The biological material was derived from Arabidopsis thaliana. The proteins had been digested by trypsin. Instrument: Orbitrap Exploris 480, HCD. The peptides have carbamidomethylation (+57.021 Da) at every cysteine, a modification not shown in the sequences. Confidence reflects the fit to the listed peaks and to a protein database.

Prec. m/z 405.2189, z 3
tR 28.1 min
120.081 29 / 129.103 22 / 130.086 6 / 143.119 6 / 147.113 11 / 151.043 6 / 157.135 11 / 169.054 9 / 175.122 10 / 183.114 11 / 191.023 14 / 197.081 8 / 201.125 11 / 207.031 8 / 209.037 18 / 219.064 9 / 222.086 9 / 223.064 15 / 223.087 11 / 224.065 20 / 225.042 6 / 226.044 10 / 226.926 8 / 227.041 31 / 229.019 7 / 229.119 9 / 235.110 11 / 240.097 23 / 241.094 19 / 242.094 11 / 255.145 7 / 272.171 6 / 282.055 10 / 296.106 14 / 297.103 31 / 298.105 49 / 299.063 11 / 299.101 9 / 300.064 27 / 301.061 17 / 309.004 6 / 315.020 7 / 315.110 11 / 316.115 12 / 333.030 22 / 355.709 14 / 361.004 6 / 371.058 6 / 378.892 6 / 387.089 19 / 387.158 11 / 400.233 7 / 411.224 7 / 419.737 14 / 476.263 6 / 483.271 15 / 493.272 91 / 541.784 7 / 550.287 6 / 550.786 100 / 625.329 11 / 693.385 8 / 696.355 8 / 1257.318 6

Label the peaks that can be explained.
120.08: imm F, 175.12: y_1, 201.13: a_2, 229.12: b_2, 255.15: y_2-NH3, 272.17: y_2, 355.71: y_6++, 411.22: y_7-NH3++, 419.74: y_7++, 483.27: y_4, 493.27: y_8++, 541.78: y_9-H2O++, 550.79: y_9++, 693.39: y_6-NH3

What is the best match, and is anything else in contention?
LDFQARPNPR
Match confidence: 0.99
Could also be: nothing close

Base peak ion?
The ion y_9++ accounts for m/z 550.786: the last 9 residues (DFQARPNPR), charge 2+.

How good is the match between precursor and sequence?
By calculation the m/z is 405.2194, which means an error of -1.2 ppm.